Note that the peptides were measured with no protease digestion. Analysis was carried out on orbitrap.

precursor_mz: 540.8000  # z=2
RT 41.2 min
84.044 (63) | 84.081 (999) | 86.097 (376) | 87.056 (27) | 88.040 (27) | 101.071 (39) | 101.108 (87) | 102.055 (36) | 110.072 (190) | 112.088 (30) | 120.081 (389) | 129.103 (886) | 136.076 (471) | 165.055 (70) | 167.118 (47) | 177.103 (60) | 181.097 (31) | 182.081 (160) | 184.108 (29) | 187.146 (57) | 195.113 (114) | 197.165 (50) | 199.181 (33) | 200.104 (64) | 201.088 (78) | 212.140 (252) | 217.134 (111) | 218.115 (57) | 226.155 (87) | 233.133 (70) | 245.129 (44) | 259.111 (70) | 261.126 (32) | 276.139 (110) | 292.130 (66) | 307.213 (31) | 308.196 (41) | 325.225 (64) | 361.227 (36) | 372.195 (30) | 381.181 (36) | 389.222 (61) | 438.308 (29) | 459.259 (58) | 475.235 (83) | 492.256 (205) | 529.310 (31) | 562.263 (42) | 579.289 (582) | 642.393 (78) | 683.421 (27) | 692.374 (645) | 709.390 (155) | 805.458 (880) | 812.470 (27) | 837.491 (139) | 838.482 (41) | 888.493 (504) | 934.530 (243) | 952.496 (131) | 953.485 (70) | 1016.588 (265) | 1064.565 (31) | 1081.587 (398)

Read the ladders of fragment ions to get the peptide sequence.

The uncharged mass of the precursor at m/z 540.8000 (2+) is 1079.585 Da.

y ions read from the C-terminal end; the starting point is water plus a proton (19.018):
y1 182.081: +163.063 = Y
y ion 492.256: +310.175 = a gap, not read here
y ion 579.289: +87.033 = S
y ion 692.374: +113.085 = L/I
y ion 805.458: +113.084 = L/I
y ion 952.496: +147.038 = M(+15.99)
Between the last y ion and the whole peptide (MH+): 128.10 = K

b ladder (N-terminus first), start = proton (1.007):
b2 276.139: +275.132 = maybe F + Q, or K + M(+15.99); order not shown
b3 389.222: +113.083 = L/I

That gives KM(+15.99)LLS[gap 310.175]Y; these steps do not settle the rest. Read L as L or I.

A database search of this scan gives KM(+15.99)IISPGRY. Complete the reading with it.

310.175 Da is PGR, whose residues add up to 310.175.
Its calculated mass is 1079.580 Da, and the precursor gives 1079.585.

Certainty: 99%
Labelled peaks: {"84.081": "immonium K-NH3", "86.097": "immonium L/I", "101.108": "a1", "112.088": "immonium R-NH3", "136.076": "immonium Y", "182.081": "y1", "212.140": "b2-CH4SO", "259.111": "b2-NH3", "276.139": "b2", "325.225": "b3-CH4SO", "361.227": "a3", "372.195": "b3-NH3", "389.222": "b3", "438.308": "b4-CH4SO", "475.235": "y4-NH3", "492.256": "y4", "562.263": "y5-NH3", "579.289": "y5", "692.374": "y6", "805.458": "y7", "888.493": "y8-CH4SO", "952.496": "y8"}